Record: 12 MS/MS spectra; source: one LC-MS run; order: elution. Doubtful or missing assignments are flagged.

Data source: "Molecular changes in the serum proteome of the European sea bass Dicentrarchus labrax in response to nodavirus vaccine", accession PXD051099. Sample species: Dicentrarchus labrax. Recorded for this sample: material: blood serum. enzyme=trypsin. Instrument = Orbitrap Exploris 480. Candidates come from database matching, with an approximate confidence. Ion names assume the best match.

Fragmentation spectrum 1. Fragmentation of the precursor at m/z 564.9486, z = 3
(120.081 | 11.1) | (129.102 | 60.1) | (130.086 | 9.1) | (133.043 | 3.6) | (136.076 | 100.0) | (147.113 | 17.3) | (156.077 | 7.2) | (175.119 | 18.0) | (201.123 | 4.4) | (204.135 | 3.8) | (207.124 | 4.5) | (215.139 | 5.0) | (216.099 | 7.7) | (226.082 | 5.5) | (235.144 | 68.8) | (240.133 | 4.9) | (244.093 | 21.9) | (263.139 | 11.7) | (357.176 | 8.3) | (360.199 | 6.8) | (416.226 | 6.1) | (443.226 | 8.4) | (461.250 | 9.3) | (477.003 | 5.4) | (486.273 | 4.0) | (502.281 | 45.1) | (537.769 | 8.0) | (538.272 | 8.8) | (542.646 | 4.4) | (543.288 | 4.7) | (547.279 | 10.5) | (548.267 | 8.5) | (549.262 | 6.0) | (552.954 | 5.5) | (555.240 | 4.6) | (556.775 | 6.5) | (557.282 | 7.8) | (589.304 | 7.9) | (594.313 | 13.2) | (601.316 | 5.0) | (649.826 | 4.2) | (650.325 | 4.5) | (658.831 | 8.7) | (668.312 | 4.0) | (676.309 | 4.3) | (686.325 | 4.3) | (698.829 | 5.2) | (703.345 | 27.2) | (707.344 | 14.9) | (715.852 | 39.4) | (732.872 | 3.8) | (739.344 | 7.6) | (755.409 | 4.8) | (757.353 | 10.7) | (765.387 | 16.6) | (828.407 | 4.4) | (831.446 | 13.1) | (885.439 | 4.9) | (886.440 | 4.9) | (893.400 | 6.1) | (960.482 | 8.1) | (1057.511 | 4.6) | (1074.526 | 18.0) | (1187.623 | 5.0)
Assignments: {"immonium Y": 136.076, "y1": 175.119, "TN internal": 216.099, "NE-H2O internal": 226.082, "a2": 235.144, "NE internal": 244.093, "b2": 263.139, "NEL internal": 357.176, "y3": 360.199, "y7++": 416.226, "y4": 461.250, "y9++": 537.769, "y9++ iso1": 538.272, "y5": 589.304, "y10++": 594.313, "y11-H2O++": 649.826, "y11-NH3++": 650.325, "y11++": 658.831, "y6-NH3": 686.325, "y6": 703.345, "y12-NH3++": 707.344, "y12++": 715.852, "y13++": 765.387, "y7": 831.446, "y8": 960.482, "y9-NH3": 1057.511, "y9": 1074.526, "y10": 1187.623}
ID: YVNELNEKNQTNAR [confident]
Modifications: none | Error: +0.7 ppm | Cleavages seen: 12 of 13 | Species: Dicentrarchus labrax

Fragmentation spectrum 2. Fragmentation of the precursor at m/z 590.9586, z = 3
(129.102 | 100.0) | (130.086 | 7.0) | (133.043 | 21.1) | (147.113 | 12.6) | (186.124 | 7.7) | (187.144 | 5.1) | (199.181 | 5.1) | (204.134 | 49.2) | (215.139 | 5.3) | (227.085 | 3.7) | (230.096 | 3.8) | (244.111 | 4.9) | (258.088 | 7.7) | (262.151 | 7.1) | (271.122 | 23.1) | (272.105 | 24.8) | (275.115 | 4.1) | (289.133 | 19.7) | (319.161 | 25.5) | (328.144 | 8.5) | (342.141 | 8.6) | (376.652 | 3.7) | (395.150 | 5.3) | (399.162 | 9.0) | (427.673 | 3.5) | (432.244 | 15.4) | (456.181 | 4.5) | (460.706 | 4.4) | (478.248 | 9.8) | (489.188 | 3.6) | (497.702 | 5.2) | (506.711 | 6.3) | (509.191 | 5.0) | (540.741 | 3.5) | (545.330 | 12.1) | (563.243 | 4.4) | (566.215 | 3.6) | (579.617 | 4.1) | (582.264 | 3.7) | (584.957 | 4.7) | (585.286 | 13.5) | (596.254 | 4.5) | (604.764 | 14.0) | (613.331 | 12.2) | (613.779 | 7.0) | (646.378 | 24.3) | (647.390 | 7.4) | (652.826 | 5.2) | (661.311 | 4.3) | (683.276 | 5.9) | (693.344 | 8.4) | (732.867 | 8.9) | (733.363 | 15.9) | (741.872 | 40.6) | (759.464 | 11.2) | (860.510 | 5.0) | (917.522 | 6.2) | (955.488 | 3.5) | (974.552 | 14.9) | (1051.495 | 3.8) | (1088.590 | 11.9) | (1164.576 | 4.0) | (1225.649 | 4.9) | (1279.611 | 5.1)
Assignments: {"y1-H2O": 129.102, "y1-NH3": 130.086, "a1": 133.043, "y1": 147.113, "y2-H2O": 186.124, "TL-CO internal": 187.144, "y2": 204.134, "TL internal": 215.139, "b2-H2O": 271.122, "b2-NH3": 272.105, "b2": 289.133, "y3": 319.161, "b5++": 342.141, "PC[Carbamidomethyl]H internal": 395.150, "b6++": 399.162, "b7++": 427.673, "y4": 432.244, "b8++": 456.181, "b9-H2O++": 497.702, "b9++": 506.711, "PC[Carbamidomethyl]HN internal": 509.191, "y5": 545.330, "b10++": 563.243, "PC[Carbamidomethyl]HNG internal": 566.215, "parent-H2O+++": 584.957, "parent-NH3+++": 585.286, "b11-H2O++": 604.764, "y12++": 613.331, "b11++": 613.779, "y6": 646.378, "b12-H2O++": 661.311, "b5": 683.276, "y13++": 693.344, "y14-H2O++": 732.867, "y14-NH3++": 733.363, "y14++": 741.872, "y7": 759.464, "y8": 860.510, "y9": 917.522, "y10": 974.552, "y11": 1088.590, "y12": 1225.649}
ID: C[Carbamidomethyl]KPC[Carbamidomethyl]HNGGTLTLLDGK [confident]
Modifications: carbamidomethylation on C1 and carbamidomethylation on C4 | Error: -0.7 ppm | Cleavages seen: 14 of 15 | Species: Dicentrarchus labrax

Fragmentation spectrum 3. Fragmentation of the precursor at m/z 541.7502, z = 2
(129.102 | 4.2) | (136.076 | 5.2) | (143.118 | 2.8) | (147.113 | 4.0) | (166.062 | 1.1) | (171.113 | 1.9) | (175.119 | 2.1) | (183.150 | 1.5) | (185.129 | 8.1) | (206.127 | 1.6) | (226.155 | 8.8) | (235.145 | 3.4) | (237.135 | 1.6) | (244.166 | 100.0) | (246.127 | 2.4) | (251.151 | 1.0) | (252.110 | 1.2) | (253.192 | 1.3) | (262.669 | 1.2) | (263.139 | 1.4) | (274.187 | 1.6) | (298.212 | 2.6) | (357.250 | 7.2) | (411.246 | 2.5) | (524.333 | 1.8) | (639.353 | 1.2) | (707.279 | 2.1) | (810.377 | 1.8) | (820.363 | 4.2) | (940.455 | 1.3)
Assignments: {"immonium Y": 136.076, "y1": 175.119, "a2": 235.145, "b2": 263.139, "y5": 707.279, "y6": 820.363}
ID: YVINEC[Carbamidomethyl]ER [fairly confident]
Modifications: carbamidomethylation on C6 | Error: -0.4 ppm | Cleavages seen: 3 of 7 | Species: Dicentrarchus labrax

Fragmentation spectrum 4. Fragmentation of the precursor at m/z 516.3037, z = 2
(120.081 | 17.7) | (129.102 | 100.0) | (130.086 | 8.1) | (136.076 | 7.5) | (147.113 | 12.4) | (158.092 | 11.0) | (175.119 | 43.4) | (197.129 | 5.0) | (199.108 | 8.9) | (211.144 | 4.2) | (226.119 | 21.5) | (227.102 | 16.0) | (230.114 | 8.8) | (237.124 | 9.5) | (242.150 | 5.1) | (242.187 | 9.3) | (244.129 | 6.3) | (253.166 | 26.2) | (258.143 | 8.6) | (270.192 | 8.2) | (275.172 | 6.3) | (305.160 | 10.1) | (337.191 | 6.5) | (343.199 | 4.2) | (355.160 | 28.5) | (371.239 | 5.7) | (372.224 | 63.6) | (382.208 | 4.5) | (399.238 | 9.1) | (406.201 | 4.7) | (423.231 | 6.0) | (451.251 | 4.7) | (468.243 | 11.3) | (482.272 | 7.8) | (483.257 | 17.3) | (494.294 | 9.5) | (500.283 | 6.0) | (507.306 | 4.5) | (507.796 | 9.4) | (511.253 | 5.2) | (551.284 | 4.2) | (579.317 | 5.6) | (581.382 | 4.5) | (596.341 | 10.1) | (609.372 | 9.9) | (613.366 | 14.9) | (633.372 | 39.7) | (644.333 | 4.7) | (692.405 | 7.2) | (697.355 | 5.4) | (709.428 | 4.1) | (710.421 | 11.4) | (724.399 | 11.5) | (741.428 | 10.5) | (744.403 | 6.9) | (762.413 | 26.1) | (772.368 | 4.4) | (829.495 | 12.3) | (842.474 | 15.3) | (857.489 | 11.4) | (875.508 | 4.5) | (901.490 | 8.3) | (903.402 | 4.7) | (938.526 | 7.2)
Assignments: {"immonium F": 120.081, "y1-NH3": 158.092, "y1": 175.119, "b2-NH3": 253.166, "b2": 270.192, "y2-NH3": 305.160, "a3": 371.239, "b3-NH3": 382.208, "b3": 399.238, "y3": 423.231, "y7-NH3++": 451.251, "b5": 609.372, "y5": 633.372, "b6-H2O": 692.405, "b6": 710.421, "y6-H2O": 744.403, "y6": 762.413, "a7": 829.495, "b7": 857.489, "y7-NH3": 901.490}
ID: LREPITFR [confident]
Modifications: none | Error: +0.5 ppm | Cleavages seen: 5 of 7

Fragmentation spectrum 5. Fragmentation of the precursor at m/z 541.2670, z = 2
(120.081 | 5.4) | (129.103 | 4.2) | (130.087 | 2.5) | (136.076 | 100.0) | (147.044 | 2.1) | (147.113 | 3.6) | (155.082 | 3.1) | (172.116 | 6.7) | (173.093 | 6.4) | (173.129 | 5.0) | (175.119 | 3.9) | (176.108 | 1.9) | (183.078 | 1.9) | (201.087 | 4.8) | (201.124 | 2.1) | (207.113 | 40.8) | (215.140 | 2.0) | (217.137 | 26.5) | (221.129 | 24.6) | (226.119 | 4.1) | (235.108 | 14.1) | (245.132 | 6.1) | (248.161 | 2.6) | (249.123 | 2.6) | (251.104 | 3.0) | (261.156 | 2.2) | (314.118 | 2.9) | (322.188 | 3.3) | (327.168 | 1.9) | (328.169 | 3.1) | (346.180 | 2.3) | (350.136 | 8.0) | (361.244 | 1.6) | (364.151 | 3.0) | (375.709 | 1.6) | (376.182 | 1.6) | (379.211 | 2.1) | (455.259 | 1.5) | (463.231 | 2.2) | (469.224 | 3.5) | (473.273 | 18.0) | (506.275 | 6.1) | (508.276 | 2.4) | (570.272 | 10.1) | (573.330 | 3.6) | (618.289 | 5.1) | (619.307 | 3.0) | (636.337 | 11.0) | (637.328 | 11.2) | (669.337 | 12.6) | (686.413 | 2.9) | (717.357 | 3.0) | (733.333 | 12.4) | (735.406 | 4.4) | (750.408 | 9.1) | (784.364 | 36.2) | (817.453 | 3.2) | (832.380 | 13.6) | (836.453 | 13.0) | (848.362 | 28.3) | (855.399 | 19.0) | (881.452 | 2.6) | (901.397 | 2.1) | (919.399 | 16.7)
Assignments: {"y1-H2O": 129.103, "y1-NH3": 130.087, "y1": 147.113, "a2": 173.093, "b2-H2O": 183.078, "b2": 201.087, "b3-H2O": 314.118, "y3": 361.244, "y6++": 375.709, "y4": 508.276, "y5-H2O": 619.307, "y5": 637.328, "y6-CH4SO": 686.413, "y6": 750.408, "y7-CH4SO": 817.453, "y7": 881.452}
ID: EAMLEM[Oxidation]TLK [fairly confident]
Modifications: oxidation on M6 | Error: -0.1 ppm | Cleavages seen: 6 of 8
Probable second peptide in the scan: YADYTM[Oxidation]FR/2 at m/z 541.73, with y1 175.119, b2 235.108, y2 322.188, b3 350.136, y3 469.224, y4 570.272, y5 733.333, y6 848.362, y7 919.399

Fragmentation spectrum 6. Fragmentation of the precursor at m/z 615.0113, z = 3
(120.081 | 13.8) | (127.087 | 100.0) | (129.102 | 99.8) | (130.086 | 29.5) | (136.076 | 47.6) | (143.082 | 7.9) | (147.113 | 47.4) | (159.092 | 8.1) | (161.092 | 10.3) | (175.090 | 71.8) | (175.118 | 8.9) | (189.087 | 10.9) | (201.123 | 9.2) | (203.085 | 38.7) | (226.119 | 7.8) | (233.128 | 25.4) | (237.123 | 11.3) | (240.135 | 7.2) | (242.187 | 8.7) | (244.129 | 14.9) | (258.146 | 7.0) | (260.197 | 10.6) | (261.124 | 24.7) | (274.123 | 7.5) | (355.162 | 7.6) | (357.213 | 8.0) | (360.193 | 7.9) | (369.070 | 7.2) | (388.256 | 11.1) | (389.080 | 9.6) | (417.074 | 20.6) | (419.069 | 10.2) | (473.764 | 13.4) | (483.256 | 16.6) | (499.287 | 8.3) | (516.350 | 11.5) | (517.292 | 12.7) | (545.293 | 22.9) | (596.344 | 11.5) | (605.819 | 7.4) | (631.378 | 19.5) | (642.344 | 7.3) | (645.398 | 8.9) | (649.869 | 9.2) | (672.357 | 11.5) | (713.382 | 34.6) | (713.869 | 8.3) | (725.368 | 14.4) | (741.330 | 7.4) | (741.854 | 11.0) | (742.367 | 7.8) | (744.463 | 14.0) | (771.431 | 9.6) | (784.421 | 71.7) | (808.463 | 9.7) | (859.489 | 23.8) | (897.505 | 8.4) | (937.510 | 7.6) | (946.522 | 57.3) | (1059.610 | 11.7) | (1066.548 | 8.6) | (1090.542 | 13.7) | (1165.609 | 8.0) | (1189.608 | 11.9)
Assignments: {"y1-H2O": 129.102, "y1-NH3": 130.086, "y1": 147.113, "a2": 161.092, "b2": 189.087, "PAA internal": 240.135, "y2-NH3": 258.146, "DPAA internal": 355.162, "IKD internal": 357.213, "y3": 388.256, "y8++": 473.764, "y4": 516.350, "b5": 545.293, "y5": 631.378, "b6": 642.344, "y12++": 649.869, "b7": 713.382, "y6": 744.463, "y14++": 771.431, "b8": 784.421, "y7": 859.489, "b9": 897.505, "y8": 946.522, "y9": 1059.610}
ID: STIKDPAALSDLDKLQK [confident]
Modifications: none | Error: +1.2 ppm | Cleavages seen: 13 of 16 | Species: Dicentrarchus labrax

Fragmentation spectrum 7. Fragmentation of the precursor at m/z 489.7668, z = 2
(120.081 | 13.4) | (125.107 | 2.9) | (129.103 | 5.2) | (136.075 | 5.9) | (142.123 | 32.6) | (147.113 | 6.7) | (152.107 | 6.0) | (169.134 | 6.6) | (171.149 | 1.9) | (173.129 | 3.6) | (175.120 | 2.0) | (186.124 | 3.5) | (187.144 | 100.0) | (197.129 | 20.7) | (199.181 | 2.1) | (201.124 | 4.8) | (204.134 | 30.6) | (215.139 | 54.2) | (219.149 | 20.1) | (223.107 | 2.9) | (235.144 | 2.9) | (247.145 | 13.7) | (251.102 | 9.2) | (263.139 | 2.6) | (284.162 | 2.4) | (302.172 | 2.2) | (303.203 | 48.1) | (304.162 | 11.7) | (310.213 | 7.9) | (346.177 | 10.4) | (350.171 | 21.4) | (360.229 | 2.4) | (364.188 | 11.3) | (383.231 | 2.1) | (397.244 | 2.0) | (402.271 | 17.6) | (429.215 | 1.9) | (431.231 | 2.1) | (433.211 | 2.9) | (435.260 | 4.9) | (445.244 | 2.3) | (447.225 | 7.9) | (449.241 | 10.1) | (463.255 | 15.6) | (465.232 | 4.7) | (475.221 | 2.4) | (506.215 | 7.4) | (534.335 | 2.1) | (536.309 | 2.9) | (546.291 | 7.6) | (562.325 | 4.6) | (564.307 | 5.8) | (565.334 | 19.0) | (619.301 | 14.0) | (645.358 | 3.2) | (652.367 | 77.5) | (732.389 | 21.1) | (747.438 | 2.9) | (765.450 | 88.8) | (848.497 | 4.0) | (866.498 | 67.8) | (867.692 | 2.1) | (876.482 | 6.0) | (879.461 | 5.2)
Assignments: {"immonium F": 120.081, "y1": 175.120, "a2": 219.149, "b2": 247.145, "y2": 304.162, "b3": 360.229, "y7-H2O++": 431.231, "y4": 506.215, "y5": 619.301, "y6": 732.389, "y7": 879.461}
ID: VFLISDER [fairly confident]
Modifications: none | Error: +0.9 ppm | Cleavages seen: 6 of 7
Probable second peptide in the scan: ITISYVVGK/2 at m/z 490.29, with y1 147.113, y2 204.134, b2 215.139, y3 303.203, y4 402.271, y5 565.334, y6 652.367, y7 765.450, y8 866.498

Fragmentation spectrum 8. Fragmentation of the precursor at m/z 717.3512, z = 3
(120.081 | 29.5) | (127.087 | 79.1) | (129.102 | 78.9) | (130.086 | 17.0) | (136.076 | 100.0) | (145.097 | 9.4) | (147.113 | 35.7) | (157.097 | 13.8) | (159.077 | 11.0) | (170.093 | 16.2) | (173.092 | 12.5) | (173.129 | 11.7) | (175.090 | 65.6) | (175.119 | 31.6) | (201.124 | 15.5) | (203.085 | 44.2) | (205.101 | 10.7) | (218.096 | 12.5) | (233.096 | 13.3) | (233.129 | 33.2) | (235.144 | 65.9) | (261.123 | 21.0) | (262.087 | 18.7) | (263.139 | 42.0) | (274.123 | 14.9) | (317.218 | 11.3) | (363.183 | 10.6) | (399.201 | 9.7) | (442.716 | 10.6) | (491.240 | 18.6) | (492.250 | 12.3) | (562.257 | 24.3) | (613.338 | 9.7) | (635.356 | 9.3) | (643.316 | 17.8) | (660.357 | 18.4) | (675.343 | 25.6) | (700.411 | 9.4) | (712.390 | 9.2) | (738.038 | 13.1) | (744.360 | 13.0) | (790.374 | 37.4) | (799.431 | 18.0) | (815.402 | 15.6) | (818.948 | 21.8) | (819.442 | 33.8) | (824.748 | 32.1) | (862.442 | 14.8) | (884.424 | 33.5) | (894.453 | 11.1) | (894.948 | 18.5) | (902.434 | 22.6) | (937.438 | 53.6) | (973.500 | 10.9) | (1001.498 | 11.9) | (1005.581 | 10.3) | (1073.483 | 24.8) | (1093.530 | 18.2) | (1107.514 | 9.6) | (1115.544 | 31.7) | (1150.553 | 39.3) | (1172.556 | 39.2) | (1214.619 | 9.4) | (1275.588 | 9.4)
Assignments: {"y1-H2O": 129.102, "y1-NH3": 130.086, "immonium Y": 136.076, "y1": 147.113, "y3-H2O++": 173.092, "a2": 218.096, "y3": 363.183, "y5": 613.338, "y6": 712.390, "y7": 799.431, "b16++": 894.453, "b16++ iso1": 894.948}
ID: NMDDIKGTYAELSVLHSEK [fairly confident]
Modifications: none | Error: -2.0 ppm | Cleavages seen: 5 of 18 | Species: Dicentrarchus labrax

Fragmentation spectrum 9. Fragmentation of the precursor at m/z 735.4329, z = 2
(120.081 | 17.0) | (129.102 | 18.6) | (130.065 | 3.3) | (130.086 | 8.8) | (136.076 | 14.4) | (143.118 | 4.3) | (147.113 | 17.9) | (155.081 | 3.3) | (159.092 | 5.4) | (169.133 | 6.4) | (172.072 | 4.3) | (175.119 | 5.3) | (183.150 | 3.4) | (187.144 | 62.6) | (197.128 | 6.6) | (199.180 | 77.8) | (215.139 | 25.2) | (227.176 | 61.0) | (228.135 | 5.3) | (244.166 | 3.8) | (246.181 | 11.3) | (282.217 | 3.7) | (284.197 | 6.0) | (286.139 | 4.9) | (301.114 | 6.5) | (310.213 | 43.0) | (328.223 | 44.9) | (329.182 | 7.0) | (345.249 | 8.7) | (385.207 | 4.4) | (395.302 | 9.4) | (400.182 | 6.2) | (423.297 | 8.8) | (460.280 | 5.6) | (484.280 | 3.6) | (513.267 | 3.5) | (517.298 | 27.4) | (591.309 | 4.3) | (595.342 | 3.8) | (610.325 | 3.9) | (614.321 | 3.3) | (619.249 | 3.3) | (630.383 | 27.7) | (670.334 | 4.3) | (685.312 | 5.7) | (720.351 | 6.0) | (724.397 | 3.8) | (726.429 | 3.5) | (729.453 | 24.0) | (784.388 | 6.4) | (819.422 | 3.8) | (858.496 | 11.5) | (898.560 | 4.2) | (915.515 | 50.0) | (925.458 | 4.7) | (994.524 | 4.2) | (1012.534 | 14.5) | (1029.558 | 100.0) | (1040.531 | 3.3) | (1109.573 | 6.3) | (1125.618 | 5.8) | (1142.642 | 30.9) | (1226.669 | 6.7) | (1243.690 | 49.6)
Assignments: {"y1-H2O": 129.102, "y1-NH3": 130.086, "y1": 147.113, "NG internal": 172.072, "LT-CO internal": 187.144, "LT-H2O internal": 197.128, "a2": 199.180, "LT internal": 215.139, "b2": 227.176, "IN internal": 228.135, "y2": 246.181, "GEV internal": 286.139, "NGE internal": 301.114, "b3-H2O": 310.213, "b3": 328.223, "TIN internal": 329.182, "y3": 345.249, "VLGD internal": 385.207, "NGEV internal": 400.182, "b4-H2O": 423.297, "y4": 460.280, "y5": 517.298, "b6-NH3": 595.342, "y6": 630.383, "parent-H2O++": 726.429, "y7": 729.453, "y8": 858.496, "y9": 915.515, "y10-NH3": 1012.534, "y10": 1029.558, "b11": 1125.618, "y11": 1142.642, "y12-NH3": 1226.669, "y12": 1243.690}
ID: LLTINGEVLGDVVK [confident]
Modifications: none | Error: +0.8 ppm | Cleavages seen: 12 of 13

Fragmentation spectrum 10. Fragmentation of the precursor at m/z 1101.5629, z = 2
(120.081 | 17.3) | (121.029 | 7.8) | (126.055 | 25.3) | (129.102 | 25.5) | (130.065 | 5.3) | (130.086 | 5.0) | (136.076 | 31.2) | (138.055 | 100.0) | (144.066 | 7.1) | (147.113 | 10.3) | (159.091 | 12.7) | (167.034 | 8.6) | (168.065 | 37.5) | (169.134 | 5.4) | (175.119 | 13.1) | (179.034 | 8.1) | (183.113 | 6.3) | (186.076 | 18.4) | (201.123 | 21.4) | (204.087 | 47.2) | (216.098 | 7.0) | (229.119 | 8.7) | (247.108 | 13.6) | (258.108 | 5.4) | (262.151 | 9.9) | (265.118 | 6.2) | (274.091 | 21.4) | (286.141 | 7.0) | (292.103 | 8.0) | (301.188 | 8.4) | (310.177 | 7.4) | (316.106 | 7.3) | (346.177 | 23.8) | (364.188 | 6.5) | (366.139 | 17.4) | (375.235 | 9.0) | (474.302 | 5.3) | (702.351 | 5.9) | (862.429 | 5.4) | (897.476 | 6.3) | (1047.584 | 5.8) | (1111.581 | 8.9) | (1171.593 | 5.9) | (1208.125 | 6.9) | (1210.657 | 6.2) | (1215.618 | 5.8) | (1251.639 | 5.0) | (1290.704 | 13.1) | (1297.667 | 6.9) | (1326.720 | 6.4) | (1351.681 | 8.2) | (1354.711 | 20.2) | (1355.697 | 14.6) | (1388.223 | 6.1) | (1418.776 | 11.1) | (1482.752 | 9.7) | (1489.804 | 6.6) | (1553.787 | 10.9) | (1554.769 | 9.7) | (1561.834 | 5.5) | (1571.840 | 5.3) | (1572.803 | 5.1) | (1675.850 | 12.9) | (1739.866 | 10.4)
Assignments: {"immonium Y": 136.076, "y1": 175.119, "b2-H2O": 247.108, "GEA internal": 258.108, "y2": 262.151, "b2": 265.118, "VGE internal": 286.141, "b3-H2O": 346.177, "b3": 364.188, "y3": 375.235, "y4": 474.302, "b7-H2O": 702.351, "y7": 897.476, "y9-CH4SO": 1047.584, "y9": 1111.581, "y10": 1210.657, "y12-CH4SO": 1290.704, "y11": 1297.667, "y12": 1354.711, "y13": 1482.752, "y14-CH4SO": 1489.804, "y14": 1553.787, "y16": 1739.866}
ID: YTVVGEAQGSVDVM[Oxidation]YLVLSR [confident]
Modifications: oxidation on M14 | Error: +3.4 ppm | Cleavages seen: 14 of 19

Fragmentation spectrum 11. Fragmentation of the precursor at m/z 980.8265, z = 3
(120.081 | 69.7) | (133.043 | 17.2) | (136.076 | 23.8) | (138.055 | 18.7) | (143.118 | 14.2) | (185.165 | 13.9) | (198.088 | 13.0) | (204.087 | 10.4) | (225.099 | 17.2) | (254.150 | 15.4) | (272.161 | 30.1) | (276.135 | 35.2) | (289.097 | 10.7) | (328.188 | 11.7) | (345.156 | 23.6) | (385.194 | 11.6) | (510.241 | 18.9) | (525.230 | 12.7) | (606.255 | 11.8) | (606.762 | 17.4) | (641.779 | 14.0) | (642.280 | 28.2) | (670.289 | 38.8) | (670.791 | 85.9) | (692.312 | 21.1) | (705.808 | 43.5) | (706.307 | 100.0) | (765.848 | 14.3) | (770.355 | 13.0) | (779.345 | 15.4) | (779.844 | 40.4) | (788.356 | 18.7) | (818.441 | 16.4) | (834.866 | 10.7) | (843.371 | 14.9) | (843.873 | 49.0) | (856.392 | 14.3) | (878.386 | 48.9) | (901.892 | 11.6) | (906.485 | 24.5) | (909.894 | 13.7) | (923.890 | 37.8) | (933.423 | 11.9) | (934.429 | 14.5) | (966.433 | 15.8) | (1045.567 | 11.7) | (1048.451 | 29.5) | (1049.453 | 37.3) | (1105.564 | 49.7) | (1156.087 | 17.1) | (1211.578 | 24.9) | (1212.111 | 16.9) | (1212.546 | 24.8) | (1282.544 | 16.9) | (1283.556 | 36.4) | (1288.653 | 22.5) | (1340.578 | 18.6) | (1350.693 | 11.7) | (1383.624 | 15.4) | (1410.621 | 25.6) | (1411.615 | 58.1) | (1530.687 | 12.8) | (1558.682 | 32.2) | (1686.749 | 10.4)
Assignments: {"immonium F": 120.081, "a2": 143.118, "b3-H2O": 254.150, "b3": 272.161, "b4-H2O": 385.194, "y8": 906.485, "y20++": 1105.564, "y21++": 1156.087, "y22-NH3++": 1211.578, "y12": 1350.693}
ID: GITMVQTPSTLGEQFAEMISLTQSKDK [tentative]

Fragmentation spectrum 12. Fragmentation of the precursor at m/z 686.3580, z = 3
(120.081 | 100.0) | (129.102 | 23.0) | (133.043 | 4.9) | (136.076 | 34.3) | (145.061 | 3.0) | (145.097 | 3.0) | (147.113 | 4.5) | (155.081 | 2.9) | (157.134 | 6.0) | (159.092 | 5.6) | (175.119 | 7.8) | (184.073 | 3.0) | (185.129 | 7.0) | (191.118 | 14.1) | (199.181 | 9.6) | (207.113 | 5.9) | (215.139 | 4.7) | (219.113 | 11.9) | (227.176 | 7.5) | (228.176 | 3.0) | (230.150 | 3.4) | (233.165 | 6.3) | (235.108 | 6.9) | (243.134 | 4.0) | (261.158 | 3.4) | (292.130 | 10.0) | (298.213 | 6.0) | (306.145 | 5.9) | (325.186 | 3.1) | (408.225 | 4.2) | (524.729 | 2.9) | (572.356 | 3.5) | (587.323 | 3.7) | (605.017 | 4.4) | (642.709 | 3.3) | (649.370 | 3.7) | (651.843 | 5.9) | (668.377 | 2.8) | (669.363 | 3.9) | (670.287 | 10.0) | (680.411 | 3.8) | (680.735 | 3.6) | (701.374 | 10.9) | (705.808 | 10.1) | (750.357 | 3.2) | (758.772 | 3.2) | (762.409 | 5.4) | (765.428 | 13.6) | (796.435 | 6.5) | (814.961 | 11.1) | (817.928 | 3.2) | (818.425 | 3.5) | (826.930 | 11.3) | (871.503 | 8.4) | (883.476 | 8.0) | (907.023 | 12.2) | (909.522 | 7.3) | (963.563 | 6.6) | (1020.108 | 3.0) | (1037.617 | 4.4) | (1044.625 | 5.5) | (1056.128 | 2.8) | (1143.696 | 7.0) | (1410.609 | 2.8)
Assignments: {"immonium F": 120.081, "y1-H2O": 129.102, "b2": 145.061, "y1": 147.113, "b3": 292.130, "y5++": 325.186, "y3": 408.225, "y5": 649.370, "y12++": 762.409, "y6": 796.435, "y13-H2O++": 817.928, "y13-NH3++": 818.425, "y13++": 826.930, "y14++": 883.476, "y7": 909.522, "y8": 1037.617}
ID: SGFIEEDELKLFLQNFK [confident]
Modifications: none | Error: +0.2 ppm | Cleavages seen: 10 of 16 | Species: Dicentrarchus labrax